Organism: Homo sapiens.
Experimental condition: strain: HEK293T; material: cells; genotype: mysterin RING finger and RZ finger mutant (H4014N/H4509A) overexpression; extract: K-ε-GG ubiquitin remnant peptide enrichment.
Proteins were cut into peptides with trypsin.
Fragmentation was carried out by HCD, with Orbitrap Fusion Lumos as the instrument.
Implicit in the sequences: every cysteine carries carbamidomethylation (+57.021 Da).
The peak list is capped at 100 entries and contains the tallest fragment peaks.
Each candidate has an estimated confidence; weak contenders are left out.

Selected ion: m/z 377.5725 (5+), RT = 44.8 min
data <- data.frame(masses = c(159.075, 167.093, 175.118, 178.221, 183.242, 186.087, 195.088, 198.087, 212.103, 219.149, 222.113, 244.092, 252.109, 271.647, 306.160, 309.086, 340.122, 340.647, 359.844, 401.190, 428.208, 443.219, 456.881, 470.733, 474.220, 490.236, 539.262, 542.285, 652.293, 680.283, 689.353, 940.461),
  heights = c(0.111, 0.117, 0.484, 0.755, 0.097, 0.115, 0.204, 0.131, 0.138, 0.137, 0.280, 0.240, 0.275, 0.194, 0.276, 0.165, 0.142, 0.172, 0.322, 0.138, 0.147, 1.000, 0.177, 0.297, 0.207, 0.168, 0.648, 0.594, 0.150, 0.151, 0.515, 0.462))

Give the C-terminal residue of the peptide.
The residue is arginine (R).

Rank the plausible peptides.
GGAGDASSGFHGGHFVHMR, 99%

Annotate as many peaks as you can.
159.075 internal AS; 167.093 internal HG-CO; 175.118 y1; 186.087 b3; 195.088 internal HG; 222.113 y3 2+; 244.092 internal AGD; 252.109 internal HGG; 271.647 y4 2+; 306.160 y2; 340.122 b5-H2O; 359.844 y9 3+; 443.219 y3; 456.881 y12 3+; 470.733 y8 2+; 539.262 y9 2+; 542.285 y4; 689.353 y5; 940.461 y8